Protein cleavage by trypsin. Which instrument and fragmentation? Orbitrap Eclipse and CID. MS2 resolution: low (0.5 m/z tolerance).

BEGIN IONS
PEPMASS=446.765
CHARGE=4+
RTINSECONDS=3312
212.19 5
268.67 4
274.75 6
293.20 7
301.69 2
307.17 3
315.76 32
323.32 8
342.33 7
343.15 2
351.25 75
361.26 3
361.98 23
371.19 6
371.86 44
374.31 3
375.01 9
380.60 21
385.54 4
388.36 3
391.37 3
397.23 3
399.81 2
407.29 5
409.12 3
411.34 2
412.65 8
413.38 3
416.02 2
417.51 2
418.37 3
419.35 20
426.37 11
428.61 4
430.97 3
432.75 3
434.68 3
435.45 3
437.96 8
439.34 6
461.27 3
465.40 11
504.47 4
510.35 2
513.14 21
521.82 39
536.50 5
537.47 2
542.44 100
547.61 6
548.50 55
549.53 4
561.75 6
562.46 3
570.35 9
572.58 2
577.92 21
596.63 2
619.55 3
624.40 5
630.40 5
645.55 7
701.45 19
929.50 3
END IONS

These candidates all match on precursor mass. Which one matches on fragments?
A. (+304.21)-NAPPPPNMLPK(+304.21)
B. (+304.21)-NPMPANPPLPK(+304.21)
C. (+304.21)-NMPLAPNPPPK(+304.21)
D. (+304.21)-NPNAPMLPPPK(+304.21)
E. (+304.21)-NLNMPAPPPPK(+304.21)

Candidate D: (+304.21)-NPNAPMLPPPK(+304.21).

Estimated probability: 99%
Interpreted peaks: 315.76 b3++, 323.32 y3++, 351.25 b4++, 371.86 y4++, 419.35 b1, 428.61 y5++, 465.40 b6++, 513.14 b7-H2O++, 521.82 b7++, 542.44 y7++, 548.50 y2, 549.53 y2 iso1, 570.35 b8++, 577.92 y8++, 630.40 b3, 645.55 y3, 701.45 b4, 929.50 b6